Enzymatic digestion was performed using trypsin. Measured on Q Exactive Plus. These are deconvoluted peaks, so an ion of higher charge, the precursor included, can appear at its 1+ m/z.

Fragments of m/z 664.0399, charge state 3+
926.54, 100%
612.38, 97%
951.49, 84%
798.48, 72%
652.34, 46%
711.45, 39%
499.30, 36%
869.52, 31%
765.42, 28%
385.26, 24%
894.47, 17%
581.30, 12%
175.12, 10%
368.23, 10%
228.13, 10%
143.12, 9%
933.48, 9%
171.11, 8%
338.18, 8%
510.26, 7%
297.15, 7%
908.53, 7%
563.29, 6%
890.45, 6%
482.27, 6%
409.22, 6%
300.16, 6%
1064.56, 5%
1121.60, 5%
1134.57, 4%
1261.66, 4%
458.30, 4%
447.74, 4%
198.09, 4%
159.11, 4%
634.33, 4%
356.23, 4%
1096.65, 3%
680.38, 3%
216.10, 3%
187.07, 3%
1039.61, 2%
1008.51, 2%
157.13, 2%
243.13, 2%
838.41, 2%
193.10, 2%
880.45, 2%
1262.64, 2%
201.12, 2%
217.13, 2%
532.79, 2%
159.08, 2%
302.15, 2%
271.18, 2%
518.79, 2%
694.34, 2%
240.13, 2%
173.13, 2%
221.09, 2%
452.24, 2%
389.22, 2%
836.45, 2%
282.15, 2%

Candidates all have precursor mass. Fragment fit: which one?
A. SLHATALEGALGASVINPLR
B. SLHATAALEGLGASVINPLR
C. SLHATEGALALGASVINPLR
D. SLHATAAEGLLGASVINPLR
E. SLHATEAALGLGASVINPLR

Candidate B.

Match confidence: 99%
Matched peaks: 175.12 = y1, 385.26 = y3, 499.30 = y4, 612.38 = y5, 711.45 = y6, 356.23 = y6^2+, 798.48 = y7, 869.52 = y8, 926.54 = y9, 1096.65 = y11, 201.12 = b2, 338.18 = b3, 409.22 = b4, 510.26 = b5, 581.30 = b6, 652.34 = b7, 765.42 = b8, 894.47 = b9, 447.74 = b9^2+, 951.49 = b10, 1064.56 = b11, 532.79 = b11^2+, 1121.60 = b12, 271.18 = y2-NH3, 368.23 = y3-NH3, 482.27 = y4-NH3, 908.53 = y9-H2O, 563.29 = b6-H2O, 634.33 = b7-H2O, 933.48 = b10-H2O, 1261.66 = b14-H2O, 173.13 = a2, 143.12 = int GL-CO, 159.08 = int AS, 171.11 = int GL, 187.07 = int EG, 198.09 = int GAS-H2O, 216.10 = int GAS, 228.13 = int IN, 243.13 = int LE, 282.15 = int LEG-H2O, 300.16 = int LEG